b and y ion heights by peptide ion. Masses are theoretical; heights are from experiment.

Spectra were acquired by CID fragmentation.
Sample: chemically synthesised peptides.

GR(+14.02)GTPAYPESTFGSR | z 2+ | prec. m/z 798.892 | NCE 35
262.151 : 300 [y2]
285.167 : 700 [b3]
319.172 : 500 [y3]
359.188 : 200 [b7^2+]
386.215 : 900 [b4]
392.185 : 200 [y7^2+]
466.241 : 1300 [y4]
472.235 : 2100 [b9^2+]
483.267 : 500 [b5]
515.751 : 700 [b10^2+]
522.243 : 300 [y9^2+]
554.305 : 1400 [b6]
557.762 : 600 [y10^2+]
566.275 : 1200 [b11^2+]
567.289 : 600 [y5]
606.288 : 1899 [y11^2+]
639.809 : 500 [b12^2+]
654.321 : 10000 [y6]
668.320 : 1000 [b13^2+]
685.323 : 1000 [y13^2+]
711.836 : 1000 [b14^2+]
717.368 : 6201 [b7]
770.381 : 6699 [y14^2+]
814.421 : 200 [b8]
880.416 : 8701 [y8]
943.463 : 7202 [b9]
1030.495 : 600 [b10]
1043.479 : 2100 [y9]
1114.516 : 600 [y10]
1131.543 : 1801 [b11]
1211.569 : 9902 [y11]
1278.611 : 1200 [b12]
1312.617 : 1200 [y12]
1335.633 : 1000 [b13]
1369.638 : 3601 [y13]
1422.665 : 1801 [b14]

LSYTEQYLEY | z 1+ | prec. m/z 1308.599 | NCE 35
587.271 : 100 [y4]
594.277 : 200 [b5]
715.330 : 800 [y5]
722.336 : 1300 [b6]
844.372 : 300 [y6]
885.399 : 3501 [b7]
945.420 : 500 [y7]
998.483 : 4900 [b8]
1108.483 : 800 [y8]
1127.526 : 10000 [b9]

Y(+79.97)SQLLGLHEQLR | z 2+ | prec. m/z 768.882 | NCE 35
288.203 : 200 [y2]
331.069 : 1100 [b2]
398.227 : 100 [y6^2+]
416.262 : 700 [y3]
459.128 : 2100 [b3]
483.280 : 200 [y8^2+]
539.822 : 400 [y9^2+]
545.304 : 1600 [y4]
561.255 : 100 [b9^2+]
572.212 : 2100 [b4]
603.851 : 500 [y10^2+]
647.367 : 600 [y11^2+]
682.363 : 3899 [y5]
685.296 : 1200 [b5]
742.317 : 600 [b6]
795.447 : 1100 [y6]
852.469 : 10000 [y7]
855.401 : 500 [b7]
965.553 : 4600 [y8]
992.460 : 900 [b8]
1078.637 : 1500 [y9]
1121.503 : 700 [b9]
1249.561 : 400 [b10]
1362.645 : 800 [b11]

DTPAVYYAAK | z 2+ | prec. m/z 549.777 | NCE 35
217.082 : 500 [b2]
385.172 : 200 [b4]
441.740 : 10000 [y8^2+]
452.250 : 200 [y4]
484.240 : 500 [b5]
492.263 : 200 [y9^2+]
615.314 : 1000 [y5]
647.304 : 100 [b6]
714.382 : 400 [y6]
881.404 : 200 [b8]
882.472 : 1400 [y8]

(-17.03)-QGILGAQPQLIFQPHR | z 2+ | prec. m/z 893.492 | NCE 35
395.229 : 900 [b4]
409.231 : 2800 [y3]
452.250 : 4299 [b5]
519.796 : 300 [y8^2+]
523.287 : 2300 [b6]
537.289 : 1400 [y4]
568.322 : 800 [y9^2+]
632.352 : 200 [y10^2+]
651.346 : 800 [b7]
667.870 : 300 [y11^2+]
684.358 : 3701 [y5]
696.381 : 800 [y12^2+]
752.923 : 1100 [y13^2+]
797.442 : 2100 [y6]
876.457 : 300 [b9]
910.526 : 800 [y7]
989.541 : 1500 [b10]
1038.584 : 200 [y8]
1102.625 : 700 [b11]
1135.637 : 10000 [y9]
1249.694 : 200 [b12]
1263.696 : 1100 [y10]
1334.733 : 200 [y11]
1391.754 : 200 [y12]
1611.864 : 300 [b15]

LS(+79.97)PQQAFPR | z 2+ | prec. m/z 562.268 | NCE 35
175.119 : 400 [y1]
272.172 : 4600 [y2]
281.090 : 2200 [b2]
309.672 : 1300 [y5^2+]
419.240 : 4099 [y3]
422.227 : 10000 [y7^2+]
490.277 : 2400 [y4]
505.726 : 1500 [y8^2+]
506.201 : 800 [b4]
618.336 : 1801 [y5]
634.260 : 900 [b5]
705.297 : 1000 [b6]
746.394 : 900 [y6]
843.447 : 5200 [y7]
852.365 : 500 [b7]

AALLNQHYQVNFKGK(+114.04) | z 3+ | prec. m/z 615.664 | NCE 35
256.166 : 2500 [b3]
369.250 : 1041 [b4]
403.730 : 208 [y6^2+]
446.272 : 1041 [y3]
456.240 : 208 [b8^2+]
467.759 : 208 [y7^2+]
483.293 : 625 [b5]
520.270 : 1250 [b9^2+]
549.291 : 1041 [y8^2+]
569.804 : 1250 [b10^2+]
593.341 : 1876 [y4]
626.825 : 208 [b11^2+]
681.849 : 2083 [y10^2+]
700.359 : 625 [b12^2+]
707.383 : 2709 [y5]
738.871 : 9374 [y11^2+]
748.410 : 417 [b7]
792.918 : 417 [b14^2+]
795.413 : 10000 [y12^2+]
806.452 : 1459 [y6]
851.955 : 5834 [y13^2+]
887.473 : 417 [y14^2+]
934.510 : 208 [y7]
1039.532 : 208 [b9]

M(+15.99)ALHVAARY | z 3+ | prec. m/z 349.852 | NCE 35
182.081 : 200 [y1]
205.113 : 100 [y3^2+]
219.080 : 700 [b2]
235.115 : 500 [b4^2+]
284.649 : 1100 [b5^2+]
290.166 : 2900 [y5^2+]
320.168 : 600 [b6^2+]
332.164 : 300 [b3]
338.182 : 2800 [y2]
358.696 : 1500 [y6^2+]
409.219 : 2900 [y3]
415.238 : 10000 [y7^2+]
433.737 : 200 [b8^2+]
450.756 : 5698 [y8^2+]
469.223 : 2400 [b4]
480.257 : 2900 [y4]
579.325 : 700 [y5]

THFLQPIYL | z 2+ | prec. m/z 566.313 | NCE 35
295.165 : 3101 [y2]
362.692 : 100 [b6^2+]
419.235 : 500 [b7^2+]
499.266 : 300 [b4]
500.766 : 10000 [b8^2+]
505.302 : 3501 [y4]
627.325 : 3799 [b5]
633.361 : 200 [y5]
837.462 : 4600 [b7]
1000.525 : 600 [b8]